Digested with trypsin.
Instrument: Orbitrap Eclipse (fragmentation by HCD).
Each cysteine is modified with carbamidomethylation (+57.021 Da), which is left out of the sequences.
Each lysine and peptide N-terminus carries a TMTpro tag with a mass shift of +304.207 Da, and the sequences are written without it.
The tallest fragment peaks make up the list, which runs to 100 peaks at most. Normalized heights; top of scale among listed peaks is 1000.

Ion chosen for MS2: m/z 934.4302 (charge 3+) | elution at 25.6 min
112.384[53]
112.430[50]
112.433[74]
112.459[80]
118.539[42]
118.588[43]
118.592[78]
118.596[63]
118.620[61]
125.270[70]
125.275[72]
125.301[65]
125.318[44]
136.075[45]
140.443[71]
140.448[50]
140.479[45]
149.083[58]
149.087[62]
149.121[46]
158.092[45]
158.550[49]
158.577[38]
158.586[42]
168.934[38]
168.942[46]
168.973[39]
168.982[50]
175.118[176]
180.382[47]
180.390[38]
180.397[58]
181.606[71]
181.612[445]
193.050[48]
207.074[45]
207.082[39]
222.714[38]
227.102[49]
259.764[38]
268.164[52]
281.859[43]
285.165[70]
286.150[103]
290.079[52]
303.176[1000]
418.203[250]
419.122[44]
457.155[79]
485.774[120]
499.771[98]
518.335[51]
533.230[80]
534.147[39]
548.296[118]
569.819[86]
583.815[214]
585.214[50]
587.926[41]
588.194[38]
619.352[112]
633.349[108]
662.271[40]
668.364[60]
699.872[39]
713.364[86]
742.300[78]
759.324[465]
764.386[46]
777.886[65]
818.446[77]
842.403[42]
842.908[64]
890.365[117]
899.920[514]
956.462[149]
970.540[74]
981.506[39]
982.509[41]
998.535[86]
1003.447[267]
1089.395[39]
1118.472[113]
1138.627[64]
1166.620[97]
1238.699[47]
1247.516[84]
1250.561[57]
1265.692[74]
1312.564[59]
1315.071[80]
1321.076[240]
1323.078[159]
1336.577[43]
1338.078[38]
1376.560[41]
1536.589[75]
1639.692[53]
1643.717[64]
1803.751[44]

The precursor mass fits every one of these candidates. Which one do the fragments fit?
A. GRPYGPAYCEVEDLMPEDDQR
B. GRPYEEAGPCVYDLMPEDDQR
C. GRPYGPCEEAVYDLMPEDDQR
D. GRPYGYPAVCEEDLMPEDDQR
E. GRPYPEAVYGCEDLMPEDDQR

D, i.e. GRPYGYPAVCEEDLMPEDDQR. Counting the matched b and y ions gives 17 for A, 13 for B, 13 for C, 26 for D and 15 for E.

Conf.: 0.99
Labelled peaks:
136.075	imm(Y)
158.092	y1-NH3
175.118	y1
227.102	internal PE
268.164	internal PAV
285.165	y2-H2O
286.150	y2-NH3
290.079	internal CE
303.176	y2
418.203	y3
419.122	internal CEE
457.155	internal PEDD
499.771	b6++
518.335	b2
533.230	y4
534.147	internal CEED
548.296	b7++
583.815	b8++
585.214	internal PEDDQ
633.349	b9++
662.271	y5
713.364	b10++
742.300	y6-NH3
759.324	y6
777.886	b11++
818.446	b5-NH3
842.403	b12++
842.908	b12++ isotope
890.365	y7
899.920	b13++
956.462	b14++
970.540	a6
981.506	b6-NH3
982.509	b6-NH3 isotope
998.535	b6
1003.447	y8
1118.472	y9
1138.627	a8
1166.620	b8
1247.516	y10
1265.692	b9
1376.560	y11
1536.589	y12
1803.751	y15